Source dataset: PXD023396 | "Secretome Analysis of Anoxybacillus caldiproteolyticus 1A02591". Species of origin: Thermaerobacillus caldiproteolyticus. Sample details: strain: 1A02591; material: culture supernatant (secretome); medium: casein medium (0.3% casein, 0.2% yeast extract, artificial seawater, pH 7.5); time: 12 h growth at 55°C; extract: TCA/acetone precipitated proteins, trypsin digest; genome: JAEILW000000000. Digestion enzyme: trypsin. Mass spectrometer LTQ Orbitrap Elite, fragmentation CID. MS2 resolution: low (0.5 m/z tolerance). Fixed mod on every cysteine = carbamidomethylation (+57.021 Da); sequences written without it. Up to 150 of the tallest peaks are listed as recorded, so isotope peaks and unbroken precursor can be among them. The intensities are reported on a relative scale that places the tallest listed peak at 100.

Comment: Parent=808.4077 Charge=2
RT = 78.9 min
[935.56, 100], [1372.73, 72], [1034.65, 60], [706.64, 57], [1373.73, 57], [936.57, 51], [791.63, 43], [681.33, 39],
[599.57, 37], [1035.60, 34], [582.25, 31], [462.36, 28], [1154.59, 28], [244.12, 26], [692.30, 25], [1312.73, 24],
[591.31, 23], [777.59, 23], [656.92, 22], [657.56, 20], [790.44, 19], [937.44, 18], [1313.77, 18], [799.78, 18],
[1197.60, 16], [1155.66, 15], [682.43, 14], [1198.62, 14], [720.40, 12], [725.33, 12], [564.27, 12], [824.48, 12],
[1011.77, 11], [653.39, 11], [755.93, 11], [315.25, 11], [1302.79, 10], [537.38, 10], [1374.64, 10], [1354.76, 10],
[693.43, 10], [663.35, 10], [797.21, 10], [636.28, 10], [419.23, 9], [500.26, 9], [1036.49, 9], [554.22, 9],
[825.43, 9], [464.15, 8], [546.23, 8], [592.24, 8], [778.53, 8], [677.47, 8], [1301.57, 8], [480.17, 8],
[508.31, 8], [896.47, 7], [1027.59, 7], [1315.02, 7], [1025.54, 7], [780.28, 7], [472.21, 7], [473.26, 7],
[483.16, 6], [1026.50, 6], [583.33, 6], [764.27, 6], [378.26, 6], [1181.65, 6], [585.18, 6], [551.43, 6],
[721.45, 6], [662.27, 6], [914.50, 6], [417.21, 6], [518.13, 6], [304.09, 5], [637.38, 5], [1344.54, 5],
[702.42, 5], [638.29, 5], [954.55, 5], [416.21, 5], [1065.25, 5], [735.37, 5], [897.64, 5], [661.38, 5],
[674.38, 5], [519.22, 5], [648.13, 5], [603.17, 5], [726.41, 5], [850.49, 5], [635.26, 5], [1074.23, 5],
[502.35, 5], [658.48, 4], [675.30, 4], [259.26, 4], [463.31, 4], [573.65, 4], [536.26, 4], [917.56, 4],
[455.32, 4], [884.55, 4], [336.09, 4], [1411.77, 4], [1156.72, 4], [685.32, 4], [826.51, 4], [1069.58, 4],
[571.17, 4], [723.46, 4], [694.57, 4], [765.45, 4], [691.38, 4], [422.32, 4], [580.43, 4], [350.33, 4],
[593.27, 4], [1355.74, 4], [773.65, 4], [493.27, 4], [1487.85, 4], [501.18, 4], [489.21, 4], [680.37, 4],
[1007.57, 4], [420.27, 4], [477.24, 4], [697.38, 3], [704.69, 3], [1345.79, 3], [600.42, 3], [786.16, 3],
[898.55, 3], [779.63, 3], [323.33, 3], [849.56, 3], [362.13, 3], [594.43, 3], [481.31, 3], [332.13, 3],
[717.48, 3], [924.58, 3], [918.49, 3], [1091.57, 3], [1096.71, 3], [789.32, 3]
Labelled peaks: 244.12 -> y2 | 315.25 -> y3 | 462.36 -> y4 | 591.31 -> y5 | 720.40 -> y6 | 935.56 -> y8 | 1034.65 -> y9 | 1197.60 -> y10 | 599.57 -> y10++ | 1312.73 -> y11 | 656.92 -> y11++ | 1411.77 -> y12 | 706.64 -> y12++ | 419.23 -> b4 | 582.25 -> b5 | 681.33 -> b6 | 896.47 -> b8 | 1025.54 -> b9 | 1154.59 -> b10 | 1301.57 -> b11 | 1372.73 -> b12 | 702.42 -> y6-H2O | 790.44 -> y7-NH3 | 917.56 -> y8-H2O | 564.27 -> b5-H2O | 663.35 -> b6-H2O | 1007.57 -> b9-H2O | 1354.76 -> b12-H2O | 554.22 -> a5 | 653.39 -> a6 | 799.78 -> precursor-H2O++ | 420.27 -> b4 isotope | 463.31 -> y4 isotope | 583.33 -> b5 isotope | 592.24 -> y5 isotope | 682.43 -> b6 isotope | 721.45 -> y6 isotope | 897.64 -> b8 isotope | 936.57 -> y8 isotope | 1035.60 -> y9 isotope | 1155.66 -> b10 isotope | 1198.62 -> y10 isotope | 1313.77 -> y11 isotope | 1373.73 -> b12 isotope
Candidate peptides:
1. GFVDYVKSEEFAPK - 0.99
Chemical formula: C76H110N16O23
Mass error: +4.9 ppm
Explained intensity: 59%
Bonds covered: 10 of 13
Species: Thermaerobacillus caldiproteolyticus
Order taken from the database: G1-F2, K7-S8, P13-K14